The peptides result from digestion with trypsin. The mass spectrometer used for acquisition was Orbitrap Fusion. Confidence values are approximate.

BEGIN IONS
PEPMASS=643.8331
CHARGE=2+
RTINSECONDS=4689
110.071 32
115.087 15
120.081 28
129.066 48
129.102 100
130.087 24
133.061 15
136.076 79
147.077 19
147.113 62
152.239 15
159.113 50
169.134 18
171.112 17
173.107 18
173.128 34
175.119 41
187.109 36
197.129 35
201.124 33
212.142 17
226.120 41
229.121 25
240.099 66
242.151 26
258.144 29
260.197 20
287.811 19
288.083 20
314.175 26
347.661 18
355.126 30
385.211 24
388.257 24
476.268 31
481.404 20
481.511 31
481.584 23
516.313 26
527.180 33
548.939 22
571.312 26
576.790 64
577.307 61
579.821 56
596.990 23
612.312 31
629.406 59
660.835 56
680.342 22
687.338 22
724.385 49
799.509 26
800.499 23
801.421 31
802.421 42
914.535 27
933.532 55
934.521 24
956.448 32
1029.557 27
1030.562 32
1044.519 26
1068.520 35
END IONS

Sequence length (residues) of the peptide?
Residues: 11.

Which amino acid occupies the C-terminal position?
K = lysine.

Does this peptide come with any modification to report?
No modifications to list.

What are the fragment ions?
129.102 = y(1)-H2O+, 130.087 = y(1)-NH3+, 147.113 = y(1)+, 240.099 = b(2)-H2O+, 258.144 = y(2)-NH3+, 288.083 = int(DDG), 355.126 = b(3)-H2O+, 388.257 = y(3)+, 516.313 = y(4)+, 527.180 = b(5)-H2O+, 629.406 = y(5)+, 799.509 = y(7)+, 914.535 = y(8)+, 1029.557 = y(9)+, 1030.562 = y(9)+ isotope

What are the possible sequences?
EQDDGILQIQK [0.99]

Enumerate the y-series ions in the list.
y1, y3, y4, y5, y7, y8 and y9.